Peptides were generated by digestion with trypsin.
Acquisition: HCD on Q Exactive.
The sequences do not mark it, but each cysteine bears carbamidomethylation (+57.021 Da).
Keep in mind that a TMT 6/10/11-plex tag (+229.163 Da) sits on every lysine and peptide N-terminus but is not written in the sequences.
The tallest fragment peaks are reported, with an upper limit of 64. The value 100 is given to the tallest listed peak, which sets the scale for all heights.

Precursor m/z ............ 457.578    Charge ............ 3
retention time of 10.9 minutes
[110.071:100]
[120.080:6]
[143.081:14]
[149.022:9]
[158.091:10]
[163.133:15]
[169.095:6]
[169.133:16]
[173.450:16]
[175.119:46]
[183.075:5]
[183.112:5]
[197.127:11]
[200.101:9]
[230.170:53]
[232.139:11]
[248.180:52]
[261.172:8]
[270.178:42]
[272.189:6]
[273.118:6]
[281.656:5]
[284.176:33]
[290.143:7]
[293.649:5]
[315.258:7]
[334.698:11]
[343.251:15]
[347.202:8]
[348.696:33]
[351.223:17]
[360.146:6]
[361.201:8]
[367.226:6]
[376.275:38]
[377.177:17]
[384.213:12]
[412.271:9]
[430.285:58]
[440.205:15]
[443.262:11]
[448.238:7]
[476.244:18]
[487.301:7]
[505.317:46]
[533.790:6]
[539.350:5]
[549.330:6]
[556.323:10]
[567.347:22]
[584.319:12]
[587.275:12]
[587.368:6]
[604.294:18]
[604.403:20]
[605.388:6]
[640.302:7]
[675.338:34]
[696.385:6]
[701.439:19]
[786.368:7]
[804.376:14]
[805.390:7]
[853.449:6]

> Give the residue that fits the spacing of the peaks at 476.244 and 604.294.
The gap equals 128.050 and corresponds to glutamine (Q), which has a residue mass of 128.059.

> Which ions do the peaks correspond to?
175.119 y1 +R, 290.143 y2 +D, 377.177 y3 +S, 476.244 y4 +V, 604.294 y5 +Q, 675.338 y6 +A, 804.376 y7 +E, 343.251 b1 +I, 430.285 b2 +S, 567.347 b3 +H, 284.176 b3++, 696.385 b4 +E, 348.696 b4++, 384.213 b5++ +A, 448.238 b6++ +Q, 158.091 y1-NH3, 273.118 y2-NH3, 360.146 y3-NH3, 587.275 y5-NH3, 293.649 y5-H2O++, 786.368 y7-H2O, 412.271 b2-H2O, 549.330 b3-H2O, 315.258 a1, 539.350 a3, 200.101 AQ internal, 110.071 Imm-H, 230.170 cleaved tag

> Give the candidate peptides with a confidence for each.
ISHEAQVSDR
Confidence: very strong